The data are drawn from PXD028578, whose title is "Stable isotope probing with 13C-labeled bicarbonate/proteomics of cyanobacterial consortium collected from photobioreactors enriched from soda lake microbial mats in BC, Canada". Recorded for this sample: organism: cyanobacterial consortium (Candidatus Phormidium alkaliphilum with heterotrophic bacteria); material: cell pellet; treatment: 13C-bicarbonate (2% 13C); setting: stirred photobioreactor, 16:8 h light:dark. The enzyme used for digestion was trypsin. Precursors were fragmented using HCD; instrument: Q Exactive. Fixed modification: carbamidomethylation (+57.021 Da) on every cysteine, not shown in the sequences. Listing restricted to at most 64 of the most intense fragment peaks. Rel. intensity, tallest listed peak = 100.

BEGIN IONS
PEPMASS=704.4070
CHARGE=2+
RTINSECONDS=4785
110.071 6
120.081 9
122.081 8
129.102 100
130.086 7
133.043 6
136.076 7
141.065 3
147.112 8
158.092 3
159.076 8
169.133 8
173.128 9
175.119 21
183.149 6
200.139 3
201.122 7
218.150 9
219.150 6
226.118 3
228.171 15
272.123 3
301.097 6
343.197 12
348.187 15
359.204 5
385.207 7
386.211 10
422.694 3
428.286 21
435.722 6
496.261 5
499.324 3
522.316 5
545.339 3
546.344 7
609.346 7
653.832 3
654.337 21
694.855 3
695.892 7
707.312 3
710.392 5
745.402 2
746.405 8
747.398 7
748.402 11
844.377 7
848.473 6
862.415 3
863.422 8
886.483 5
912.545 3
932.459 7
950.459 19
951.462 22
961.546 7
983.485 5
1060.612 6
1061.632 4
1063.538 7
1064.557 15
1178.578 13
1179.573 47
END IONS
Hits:
- NPQRPLAAIVGGSK, probability 0.75
Peak annotations: y_1 at 147.112, y_4 at 348.187, y_10 at 912.545, b_4 at 496.261, b_8 at 848.473, b_9 at 961.546, b_10 at 1060.612, y_1-H2O at 129.102, y_1-NH3 at 130.086, y_8-NH3 2+ at 343.197, precursor-NH3 2+ at 695.892